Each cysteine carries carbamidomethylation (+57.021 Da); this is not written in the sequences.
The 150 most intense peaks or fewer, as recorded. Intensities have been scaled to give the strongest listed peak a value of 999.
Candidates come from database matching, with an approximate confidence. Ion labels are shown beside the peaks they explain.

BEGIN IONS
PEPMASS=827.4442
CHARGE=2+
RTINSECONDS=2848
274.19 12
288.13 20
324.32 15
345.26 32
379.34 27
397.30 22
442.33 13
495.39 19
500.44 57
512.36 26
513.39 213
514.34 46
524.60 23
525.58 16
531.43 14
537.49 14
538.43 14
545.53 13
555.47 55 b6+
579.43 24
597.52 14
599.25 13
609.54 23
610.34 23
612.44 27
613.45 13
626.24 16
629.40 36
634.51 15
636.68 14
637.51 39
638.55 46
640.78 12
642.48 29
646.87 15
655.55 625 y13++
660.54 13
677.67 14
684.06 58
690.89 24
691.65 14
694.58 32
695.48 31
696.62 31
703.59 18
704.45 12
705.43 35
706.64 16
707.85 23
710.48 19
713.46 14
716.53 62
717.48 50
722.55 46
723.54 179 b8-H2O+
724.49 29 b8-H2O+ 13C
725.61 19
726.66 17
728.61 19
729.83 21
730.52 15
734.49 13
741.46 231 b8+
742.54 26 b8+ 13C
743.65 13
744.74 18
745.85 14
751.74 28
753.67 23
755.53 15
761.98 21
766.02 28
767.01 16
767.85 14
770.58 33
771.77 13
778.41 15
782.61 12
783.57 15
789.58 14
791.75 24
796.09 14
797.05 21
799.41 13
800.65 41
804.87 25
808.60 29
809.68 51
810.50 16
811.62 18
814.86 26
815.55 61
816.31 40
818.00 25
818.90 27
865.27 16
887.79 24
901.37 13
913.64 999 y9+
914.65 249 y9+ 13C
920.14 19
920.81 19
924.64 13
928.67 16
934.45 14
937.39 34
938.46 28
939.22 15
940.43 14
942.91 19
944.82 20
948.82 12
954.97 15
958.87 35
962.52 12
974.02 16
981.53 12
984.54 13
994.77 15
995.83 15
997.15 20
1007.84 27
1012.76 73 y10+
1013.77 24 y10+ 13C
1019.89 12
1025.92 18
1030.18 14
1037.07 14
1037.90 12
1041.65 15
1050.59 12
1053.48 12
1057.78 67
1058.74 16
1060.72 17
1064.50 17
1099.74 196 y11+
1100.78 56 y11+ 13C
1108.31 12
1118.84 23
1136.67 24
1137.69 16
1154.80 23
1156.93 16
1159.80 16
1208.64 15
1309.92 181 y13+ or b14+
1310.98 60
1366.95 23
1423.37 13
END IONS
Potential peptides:
- DTGAPISVPVGDVTLGR (prob. 99%)
Modified residues: none
Theoretical neutral mass: 1652.8733 Da
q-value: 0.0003
Protein: ATP synthase subunit beta (atpD, P37809)
Protein's organism: Bacillus subtilis
Specificity: one end was not made by the enzyme
Order not fixed by the main ion series: D1-A4, P5-I6, P9-R17

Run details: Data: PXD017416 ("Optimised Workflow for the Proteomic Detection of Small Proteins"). The material is from Bacillus subtilis subsp. subtilis str. 168. Experimental condition: strain: 168 trp+; material: cells (intracellular proteins); extract: Arg-C digest; method: LTQ Orbitrap Elite, CID. Fragmented using CID. The fragment scans are low resolution (about ±0.5 m/z).